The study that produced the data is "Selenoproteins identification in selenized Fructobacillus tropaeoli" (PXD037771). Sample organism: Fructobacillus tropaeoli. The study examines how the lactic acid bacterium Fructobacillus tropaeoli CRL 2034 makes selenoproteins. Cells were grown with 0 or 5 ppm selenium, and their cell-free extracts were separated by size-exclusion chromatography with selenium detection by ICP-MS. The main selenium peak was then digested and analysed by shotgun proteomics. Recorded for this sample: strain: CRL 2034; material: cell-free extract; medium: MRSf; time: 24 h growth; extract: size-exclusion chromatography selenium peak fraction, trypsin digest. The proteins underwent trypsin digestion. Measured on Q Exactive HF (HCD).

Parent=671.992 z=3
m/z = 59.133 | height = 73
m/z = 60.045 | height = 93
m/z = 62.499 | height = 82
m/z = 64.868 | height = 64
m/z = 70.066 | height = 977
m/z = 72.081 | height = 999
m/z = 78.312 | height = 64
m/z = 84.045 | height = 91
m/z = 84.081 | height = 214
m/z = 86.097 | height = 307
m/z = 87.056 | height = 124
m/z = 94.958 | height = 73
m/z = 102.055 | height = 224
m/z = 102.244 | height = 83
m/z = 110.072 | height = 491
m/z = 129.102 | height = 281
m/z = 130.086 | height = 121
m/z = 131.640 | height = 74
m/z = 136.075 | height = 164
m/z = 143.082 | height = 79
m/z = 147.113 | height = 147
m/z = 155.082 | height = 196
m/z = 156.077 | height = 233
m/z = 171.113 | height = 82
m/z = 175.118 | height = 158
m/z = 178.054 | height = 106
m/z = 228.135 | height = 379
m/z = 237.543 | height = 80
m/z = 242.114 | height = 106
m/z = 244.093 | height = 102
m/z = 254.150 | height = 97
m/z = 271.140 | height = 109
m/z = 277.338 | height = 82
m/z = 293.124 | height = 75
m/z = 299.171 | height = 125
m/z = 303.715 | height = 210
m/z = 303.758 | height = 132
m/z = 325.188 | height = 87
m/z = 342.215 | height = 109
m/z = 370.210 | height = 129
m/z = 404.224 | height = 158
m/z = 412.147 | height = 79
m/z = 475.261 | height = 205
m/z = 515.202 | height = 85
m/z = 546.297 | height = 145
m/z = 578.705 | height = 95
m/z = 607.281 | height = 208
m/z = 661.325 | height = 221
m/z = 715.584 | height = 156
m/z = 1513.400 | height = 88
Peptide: AGVAAAGNVNEPGSSADAATQR
Confidence in the match: very likely, 90%
Lower-ranked matches: -
Formula: C80H132N28O33 | Theoretical neutral mass: 2012.9512 Da | Cleavages seen: 8 of 21 | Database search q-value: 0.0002 | Protein's organism: Fructobacillus tropaeoli | Observed mass: 2012.954 Da
Marked peaks: 60.045 immonium S, 70.066 immonium P, 72.081 immonium V, 84.045 immonium E-H2O, 87.056 immonium N, 102.055 immonium E, 175.118 y1, 228.135 b3, 242.114 internal PGS, 271.140 internal GNV, 299.171 b4, 342.215 a5, 370.210 b5, 404.224 y3, 475.261 y4, 546.297 y5, 661.325 y6